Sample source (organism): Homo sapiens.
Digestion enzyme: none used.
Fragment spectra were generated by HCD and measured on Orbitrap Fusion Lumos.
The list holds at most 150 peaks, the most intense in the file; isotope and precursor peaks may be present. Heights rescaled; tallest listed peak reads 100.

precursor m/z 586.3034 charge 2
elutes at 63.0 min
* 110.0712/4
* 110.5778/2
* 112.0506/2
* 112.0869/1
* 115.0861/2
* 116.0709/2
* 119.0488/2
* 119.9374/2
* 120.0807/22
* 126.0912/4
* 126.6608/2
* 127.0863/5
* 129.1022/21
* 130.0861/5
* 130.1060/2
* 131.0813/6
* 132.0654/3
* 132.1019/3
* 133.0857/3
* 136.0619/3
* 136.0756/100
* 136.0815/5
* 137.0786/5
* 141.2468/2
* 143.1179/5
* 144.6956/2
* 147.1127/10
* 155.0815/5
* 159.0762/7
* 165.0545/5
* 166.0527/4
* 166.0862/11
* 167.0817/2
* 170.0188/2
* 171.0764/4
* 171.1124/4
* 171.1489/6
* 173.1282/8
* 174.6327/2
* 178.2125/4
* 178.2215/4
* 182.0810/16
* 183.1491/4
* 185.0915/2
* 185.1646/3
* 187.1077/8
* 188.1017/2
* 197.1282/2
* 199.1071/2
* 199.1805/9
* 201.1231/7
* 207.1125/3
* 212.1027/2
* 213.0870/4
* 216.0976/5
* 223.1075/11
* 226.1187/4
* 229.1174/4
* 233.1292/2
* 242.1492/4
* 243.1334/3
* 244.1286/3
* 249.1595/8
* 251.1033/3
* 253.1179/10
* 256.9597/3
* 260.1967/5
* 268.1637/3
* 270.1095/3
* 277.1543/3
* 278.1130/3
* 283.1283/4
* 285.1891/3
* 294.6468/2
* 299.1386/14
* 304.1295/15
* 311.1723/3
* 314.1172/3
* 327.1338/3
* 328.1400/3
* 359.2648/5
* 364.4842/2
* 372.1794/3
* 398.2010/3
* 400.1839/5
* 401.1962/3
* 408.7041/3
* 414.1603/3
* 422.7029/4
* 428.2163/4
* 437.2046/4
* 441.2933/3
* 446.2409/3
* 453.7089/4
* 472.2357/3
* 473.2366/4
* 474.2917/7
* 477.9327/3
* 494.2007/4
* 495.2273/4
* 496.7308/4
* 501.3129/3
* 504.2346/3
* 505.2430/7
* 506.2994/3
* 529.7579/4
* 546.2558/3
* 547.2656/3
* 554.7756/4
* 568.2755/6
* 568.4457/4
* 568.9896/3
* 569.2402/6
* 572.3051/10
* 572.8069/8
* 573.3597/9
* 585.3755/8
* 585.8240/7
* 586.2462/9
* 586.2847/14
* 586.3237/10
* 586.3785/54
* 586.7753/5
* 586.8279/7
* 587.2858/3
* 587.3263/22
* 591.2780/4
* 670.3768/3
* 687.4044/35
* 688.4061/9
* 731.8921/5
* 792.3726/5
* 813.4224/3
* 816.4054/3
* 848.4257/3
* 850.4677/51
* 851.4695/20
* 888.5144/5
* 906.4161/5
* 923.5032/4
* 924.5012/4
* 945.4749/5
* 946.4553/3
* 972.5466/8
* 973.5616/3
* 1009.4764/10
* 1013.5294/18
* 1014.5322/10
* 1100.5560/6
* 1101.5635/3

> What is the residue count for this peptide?
Length: 10 residues.

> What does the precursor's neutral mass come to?
1170.592 Da, where the mass equals 2 times (m/z − 1.00728).

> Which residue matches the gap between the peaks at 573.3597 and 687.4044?
Observed 114.0447, residue mass 114.0429, matched to asparagine (N).

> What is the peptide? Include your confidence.
ASYYNVDVLK, secure

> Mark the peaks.
y1 = 147.11; y2 = 260.20; y3 = 359.26; y4 = 474.29; y5 = 573.36; y6 = 687.40; y7 = 850.47; y8 = 1013.53; y9 = 1100.56; b2 = 159.08; y1-H2O = 129.10; y1-NH3 = 130.09; y6-NH3 = 670.38; b3-H2O = 304.13; a2 = 131.08; internal-NVDV = 428.22; Y immonium = 136.08; y1-H2O 13C = 130.11; Y immonium 13C = 137.08; y6 13C = 688.41; y7 13C = 851.47; y8 13C = 1014.53; y9 13C = 1101.56

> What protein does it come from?
F-BAR domain only protein 2 (FCHO2, Q0JRZ9), residues 649 to 658.

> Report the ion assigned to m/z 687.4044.
At m/z 687.4044 the ion is y6, which denotes the last 6 residues (NVDVLK), charge 1+.

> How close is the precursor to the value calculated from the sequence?
Against the calculated m/z of 586.3033, the error is +0.1 ppm.

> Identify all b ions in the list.
b2.